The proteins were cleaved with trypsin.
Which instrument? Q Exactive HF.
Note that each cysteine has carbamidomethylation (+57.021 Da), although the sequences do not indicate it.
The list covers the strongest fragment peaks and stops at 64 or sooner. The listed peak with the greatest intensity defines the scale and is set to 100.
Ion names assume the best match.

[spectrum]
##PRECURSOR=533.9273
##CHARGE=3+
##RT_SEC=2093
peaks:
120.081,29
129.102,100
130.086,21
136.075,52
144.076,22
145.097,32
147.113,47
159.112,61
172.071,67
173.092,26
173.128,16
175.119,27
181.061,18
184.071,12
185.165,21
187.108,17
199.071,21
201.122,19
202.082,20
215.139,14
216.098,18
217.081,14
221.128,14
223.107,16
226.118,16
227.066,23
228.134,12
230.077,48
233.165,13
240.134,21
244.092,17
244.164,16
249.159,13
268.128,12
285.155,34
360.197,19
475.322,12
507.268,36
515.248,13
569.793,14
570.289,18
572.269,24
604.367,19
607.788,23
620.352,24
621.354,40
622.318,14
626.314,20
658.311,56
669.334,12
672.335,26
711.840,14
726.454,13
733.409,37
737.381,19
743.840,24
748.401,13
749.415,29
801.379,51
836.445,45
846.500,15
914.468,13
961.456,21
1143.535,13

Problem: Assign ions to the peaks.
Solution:
147.11  y(1)
672.34  y(5)
801.38  y(6)
914.47  y(7)
1143.54  y(9)
607.79  y(10)++
658.31  y(11)++
172.07  b(2)
285.16  b(3)
572.27  b(6)
129.10  y(1)-H2O
130.09  y(1)-NH3
737.38  y(6)-CH4SO
626.31  y(11)-CH4SO++
268.13  b(3)-NH3
144.08  a(2)
136.08  imm Y

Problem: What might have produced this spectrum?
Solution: NGITADNIESM[Oxidation]YKK 99%

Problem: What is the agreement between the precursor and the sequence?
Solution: The error is -0.6 ppm, given a calculated m/z of 533.9276.